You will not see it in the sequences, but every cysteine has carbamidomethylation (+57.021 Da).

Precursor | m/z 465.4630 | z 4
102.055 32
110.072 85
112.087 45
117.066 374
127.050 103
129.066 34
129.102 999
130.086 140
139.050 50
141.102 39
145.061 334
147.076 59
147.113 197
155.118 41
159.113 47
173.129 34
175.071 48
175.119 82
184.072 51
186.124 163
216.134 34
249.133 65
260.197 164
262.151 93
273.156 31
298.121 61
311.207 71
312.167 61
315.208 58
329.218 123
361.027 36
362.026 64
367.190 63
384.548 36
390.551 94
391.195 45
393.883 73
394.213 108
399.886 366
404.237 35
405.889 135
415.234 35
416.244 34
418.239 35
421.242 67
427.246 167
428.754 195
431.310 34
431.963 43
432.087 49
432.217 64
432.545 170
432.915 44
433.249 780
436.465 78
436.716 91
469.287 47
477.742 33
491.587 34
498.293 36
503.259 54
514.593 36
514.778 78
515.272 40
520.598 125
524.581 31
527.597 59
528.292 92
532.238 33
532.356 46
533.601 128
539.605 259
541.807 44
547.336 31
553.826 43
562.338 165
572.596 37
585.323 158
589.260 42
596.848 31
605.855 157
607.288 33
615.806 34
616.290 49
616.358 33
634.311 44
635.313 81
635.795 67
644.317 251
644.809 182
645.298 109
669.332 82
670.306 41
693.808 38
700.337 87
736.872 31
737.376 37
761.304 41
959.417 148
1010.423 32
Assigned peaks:
imm E: 102.055
imm R-NH3: 112.087
a2: 117.066
b2-H2O: 127.050
y1-H2O: 129.102
y1-NH3: 130.086
b2: 145.061
y1: 147.113
b3-H2O: 184.072
y2: 260.197
int SGK: 273.156
y3-H3PO4: 329.218
y8-H3PO4 2+: 428.754
y8 2+: 477.742
y10-H3PO4 2+: 514.778
y10-H3PO4 2+ M+1: 515.272
y12-H3PO4 2+: 615.806
y13-H3PO4 2+: 644.317
y13-H3PO4 2+ M+1: 644.809
y15-H3PO4 2+: 736.872
y15-H3PO4 2+ M+1: 737.376
Best candidate: GSGSGKGSDGDGERGKS[Phospho]LK (confidence 99%)
Modified residues: phosphorylation on S17 | Elemental formula: C69H120N25O33P | Monoisotopic mass: 1857.8218 Da | Mass error: +0.6 ppm | Share of listed intensity explained: 35% | Bond coverage: 4 of 18 | Precursor neutral mass: 1857.823 Da | Order taken from the database: G1-S2, G3-D11, G12-S17

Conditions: The biological source of the sample is Homo sapiens. Sample details: material: cultured cells (cell line). Instrument = Q Exactive HF.